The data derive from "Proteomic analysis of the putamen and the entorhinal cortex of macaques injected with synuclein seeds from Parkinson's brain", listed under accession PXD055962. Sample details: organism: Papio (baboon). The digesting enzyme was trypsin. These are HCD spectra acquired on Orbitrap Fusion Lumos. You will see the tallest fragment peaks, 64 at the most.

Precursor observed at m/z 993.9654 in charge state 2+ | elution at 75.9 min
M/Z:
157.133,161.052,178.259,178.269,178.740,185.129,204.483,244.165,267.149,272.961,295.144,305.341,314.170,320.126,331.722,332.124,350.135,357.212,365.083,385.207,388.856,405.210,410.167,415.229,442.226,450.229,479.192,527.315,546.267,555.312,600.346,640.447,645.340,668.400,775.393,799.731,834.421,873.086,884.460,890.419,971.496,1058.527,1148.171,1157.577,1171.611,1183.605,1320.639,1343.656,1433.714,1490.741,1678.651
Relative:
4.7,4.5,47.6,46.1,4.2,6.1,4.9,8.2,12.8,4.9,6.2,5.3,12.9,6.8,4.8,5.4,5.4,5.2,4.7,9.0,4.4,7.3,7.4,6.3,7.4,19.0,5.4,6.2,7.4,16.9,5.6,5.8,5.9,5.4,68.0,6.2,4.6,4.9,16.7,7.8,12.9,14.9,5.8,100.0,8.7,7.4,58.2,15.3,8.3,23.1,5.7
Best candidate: FFDSFGDLSSPAAVMGNPK (0.99)
Mods: none
Chemical formula: C90H131N21O28S
Monoisotopic mass: 1985.9193 Da
Explained intensity: 24%
Bond coverage: 12 of 18
Observed mass: 1985.916 Da
Residues whose order the peaks leave open: G6-D7, P11-A13, G16-N17, P18-K19
Assigned peaks: y2 (244.165), y4 (415.229), y5 (546.267), y6 (645.340), y9 (884.460), y10 (971.496), y11 (1058.527), y12 (1171.611), y14 (1343.656), y15 (1490.741), b2 (295.144), b3 (410.167), b4-H2O (479.192), a2 (267.149), int FDS-H2O (332.124), int FDS (350.135)
Looks chimeric with: AIAELGIYPAVDPLDSTSR, charge 2, m/z 994.52; its peaks: b2 (185.129), b4 (385.207), y4 (450.229), b6 (555.312), b7 (668.400), y7 (775.393), y8 (890.419), y11 (1157.577), y12 (1320.639)